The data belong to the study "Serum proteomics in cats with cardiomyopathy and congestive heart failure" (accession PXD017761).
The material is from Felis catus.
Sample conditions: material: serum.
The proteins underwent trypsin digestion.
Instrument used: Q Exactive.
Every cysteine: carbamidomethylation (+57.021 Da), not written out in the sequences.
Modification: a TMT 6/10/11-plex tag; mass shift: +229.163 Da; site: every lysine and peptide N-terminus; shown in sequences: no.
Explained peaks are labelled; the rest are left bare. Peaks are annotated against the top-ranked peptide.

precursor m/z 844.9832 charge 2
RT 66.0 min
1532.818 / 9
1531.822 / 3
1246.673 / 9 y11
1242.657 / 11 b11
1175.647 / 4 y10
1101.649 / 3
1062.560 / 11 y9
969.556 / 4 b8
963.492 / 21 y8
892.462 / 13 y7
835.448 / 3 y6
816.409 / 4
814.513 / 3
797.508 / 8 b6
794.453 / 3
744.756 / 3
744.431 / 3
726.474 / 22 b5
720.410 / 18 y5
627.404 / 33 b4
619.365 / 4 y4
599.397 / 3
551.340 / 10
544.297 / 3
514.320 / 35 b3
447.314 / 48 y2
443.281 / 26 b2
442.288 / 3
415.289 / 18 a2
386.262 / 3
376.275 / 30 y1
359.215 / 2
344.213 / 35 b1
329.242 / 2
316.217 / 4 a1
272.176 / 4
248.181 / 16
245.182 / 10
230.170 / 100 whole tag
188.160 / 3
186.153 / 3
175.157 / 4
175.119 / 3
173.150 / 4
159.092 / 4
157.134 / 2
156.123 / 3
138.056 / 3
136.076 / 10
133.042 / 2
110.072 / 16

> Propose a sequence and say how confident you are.
NVALVAGDTGDAK
Match confidence: 0.99

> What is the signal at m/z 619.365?
That's y4 at m/z 619.365, in other words the last 4 residues (GDAK), charge 1+.

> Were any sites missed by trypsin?
There are none.

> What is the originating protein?
Extracellular matrix protein 1 (ECM1, A0ABI7ZTE5), residues 494 to 506.